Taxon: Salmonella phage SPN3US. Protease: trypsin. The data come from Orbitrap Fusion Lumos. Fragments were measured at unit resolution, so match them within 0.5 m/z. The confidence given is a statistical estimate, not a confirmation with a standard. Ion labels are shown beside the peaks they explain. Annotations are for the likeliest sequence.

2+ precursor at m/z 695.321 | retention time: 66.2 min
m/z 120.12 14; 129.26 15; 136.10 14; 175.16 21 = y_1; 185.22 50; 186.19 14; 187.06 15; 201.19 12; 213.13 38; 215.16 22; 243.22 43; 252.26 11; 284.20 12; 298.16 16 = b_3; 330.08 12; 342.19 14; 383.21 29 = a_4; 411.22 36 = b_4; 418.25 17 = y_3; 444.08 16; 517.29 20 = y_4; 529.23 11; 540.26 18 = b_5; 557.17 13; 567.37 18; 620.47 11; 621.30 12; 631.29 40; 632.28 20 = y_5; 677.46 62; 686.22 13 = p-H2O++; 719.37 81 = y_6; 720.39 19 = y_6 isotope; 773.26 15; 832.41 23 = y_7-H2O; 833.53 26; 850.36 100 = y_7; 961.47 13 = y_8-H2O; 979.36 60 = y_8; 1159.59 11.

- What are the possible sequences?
  (pyro)-QSVLEMSDVNER
Posterior probability: 99%

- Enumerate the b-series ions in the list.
  b3, b4 and b5.

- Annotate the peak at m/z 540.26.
  The ion b_5 gives the peak at m/z 540.26; it corresponds to the first 5 residues (QSVLE), charge 1+.